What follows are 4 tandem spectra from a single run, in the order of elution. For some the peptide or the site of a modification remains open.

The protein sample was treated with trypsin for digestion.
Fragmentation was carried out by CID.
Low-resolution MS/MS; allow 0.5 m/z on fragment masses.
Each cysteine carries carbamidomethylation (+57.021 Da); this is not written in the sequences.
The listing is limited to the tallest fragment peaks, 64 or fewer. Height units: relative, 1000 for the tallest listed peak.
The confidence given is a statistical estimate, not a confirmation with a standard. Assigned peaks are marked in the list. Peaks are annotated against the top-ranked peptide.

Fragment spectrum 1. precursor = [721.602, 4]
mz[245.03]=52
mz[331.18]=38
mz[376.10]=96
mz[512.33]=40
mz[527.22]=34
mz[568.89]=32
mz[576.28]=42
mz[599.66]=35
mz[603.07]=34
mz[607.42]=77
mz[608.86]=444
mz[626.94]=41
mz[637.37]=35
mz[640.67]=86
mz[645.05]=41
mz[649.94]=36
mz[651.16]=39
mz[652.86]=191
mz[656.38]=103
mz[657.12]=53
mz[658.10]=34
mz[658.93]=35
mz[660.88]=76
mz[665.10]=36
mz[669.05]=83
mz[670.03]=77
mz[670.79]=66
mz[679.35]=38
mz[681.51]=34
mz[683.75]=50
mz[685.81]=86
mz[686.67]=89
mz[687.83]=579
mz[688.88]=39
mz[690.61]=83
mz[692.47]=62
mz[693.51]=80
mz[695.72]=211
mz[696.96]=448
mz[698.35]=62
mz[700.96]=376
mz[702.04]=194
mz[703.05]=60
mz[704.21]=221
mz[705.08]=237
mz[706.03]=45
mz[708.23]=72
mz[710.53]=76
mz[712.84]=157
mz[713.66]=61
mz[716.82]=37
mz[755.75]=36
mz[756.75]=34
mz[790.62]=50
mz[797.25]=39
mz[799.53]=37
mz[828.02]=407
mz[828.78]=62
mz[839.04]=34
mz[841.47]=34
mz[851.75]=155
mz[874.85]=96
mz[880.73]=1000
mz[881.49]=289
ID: unassigned

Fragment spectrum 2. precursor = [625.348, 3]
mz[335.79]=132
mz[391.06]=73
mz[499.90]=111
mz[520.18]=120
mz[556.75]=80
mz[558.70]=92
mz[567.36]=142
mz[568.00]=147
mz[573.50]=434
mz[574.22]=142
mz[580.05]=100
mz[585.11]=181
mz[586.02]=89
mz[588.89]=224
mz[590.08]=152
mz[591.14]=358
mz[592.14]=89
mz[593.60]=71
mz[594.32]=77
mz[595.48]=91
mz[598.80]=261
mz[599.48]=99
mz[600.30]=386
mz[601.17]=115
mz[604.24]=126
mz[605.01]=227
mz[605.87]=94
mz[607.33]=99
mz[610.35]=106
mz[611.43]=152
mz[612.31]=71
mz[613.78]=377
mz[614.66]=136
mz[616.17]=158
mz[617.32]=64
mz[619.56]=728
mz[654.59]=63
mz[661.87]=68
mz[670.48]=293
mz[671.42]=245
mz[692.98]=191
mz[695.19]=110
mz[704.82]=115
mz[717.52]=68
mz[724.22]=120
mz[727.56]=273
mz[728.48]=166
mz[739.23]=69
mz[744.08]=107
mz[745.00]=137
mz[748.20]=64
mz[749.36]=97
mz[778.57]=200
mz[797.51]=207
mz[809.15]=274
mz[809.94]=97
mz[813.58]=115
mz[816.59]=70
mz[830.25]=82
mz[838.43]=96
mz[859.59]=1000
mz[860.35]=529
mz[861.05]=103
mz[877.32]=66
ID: unassigned

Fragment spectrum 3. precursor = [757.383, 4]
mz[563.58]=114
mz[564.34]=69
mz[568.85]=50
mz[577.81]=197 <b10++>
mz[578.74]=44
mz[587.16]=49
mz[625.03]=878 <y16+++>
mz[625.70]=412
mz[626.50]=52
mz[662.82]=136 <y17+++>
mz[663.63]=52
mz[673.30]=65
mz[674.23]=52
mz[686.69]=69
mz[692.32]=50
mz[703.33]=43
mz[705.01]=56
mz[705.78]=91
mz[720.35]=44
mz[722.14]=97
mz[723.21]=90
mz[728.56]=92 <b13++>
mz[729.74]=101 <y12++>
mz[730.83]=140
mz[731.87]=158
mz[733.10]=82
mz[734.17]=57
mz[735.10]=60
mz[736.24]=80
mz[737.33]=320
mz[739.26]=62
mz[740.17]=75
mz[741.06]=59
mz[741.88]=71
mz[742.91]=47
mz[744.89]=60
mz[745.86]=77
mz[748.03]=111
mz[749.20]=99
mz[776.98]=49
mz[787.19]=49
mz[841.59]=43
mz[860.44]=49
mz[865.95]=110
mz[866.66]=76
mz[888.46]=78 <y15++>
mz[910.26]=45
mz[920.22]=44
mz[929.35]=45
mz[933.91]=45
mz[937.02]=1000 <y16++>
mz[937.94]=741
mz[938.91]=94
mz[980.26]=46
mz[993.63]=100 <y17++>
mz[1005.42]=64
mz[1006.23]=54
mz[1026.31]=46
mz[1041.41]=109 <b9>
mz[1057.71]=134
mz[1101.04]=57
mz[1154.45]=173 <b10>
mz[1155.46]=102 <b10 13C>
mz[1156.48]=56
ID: LKGIEEEEILPGFILCDLNNLCHSGR - 80% or other - 20%

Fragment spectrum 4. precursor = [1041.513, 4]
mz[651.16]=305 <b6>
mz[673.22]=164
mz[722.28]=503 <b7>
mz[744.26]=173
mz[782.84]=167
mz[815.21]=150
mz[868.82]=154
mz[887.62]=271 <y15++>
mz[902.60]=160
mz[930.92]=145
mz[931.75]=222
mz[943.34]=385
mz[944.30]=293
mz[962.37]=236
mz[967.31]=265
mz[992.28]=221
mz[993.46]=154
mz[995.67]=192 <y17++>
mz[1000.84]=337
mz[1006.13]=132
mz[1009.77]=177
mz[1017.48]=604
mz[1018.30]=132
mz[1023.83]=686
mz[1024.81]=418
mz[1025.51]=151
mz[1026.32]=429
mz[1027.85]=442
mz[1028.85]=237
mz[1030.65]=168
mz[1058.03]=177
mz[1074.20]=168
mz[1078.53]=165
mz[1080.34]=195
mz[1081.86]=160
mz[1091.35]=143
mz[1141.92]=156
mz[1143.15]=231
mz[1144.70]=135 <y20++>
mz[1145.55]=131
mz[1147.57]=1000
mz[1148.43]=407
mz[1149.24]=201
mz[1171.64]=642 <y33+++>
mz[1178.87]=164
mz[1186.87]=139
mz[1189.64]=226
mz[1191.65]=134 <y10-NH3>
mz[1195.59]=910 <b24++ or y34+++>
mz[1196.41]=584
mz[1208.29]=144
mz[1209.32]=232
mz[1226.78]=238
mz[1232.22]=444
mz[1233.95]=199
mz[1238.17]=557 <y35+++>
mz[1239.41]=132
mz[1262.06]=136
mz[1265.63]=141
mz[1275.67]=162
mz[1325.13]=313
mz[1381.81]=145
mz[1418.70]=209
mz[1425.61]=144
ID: (-17.03)-QNLLQAAGNVGQASGELLQQIGESDTDPHFQDVLM(+15.99)QLAK - 90%
PTMs: cyclisation to pyroglutamate on the N-terminus and oxidation on M35
Matched intensity: 21%
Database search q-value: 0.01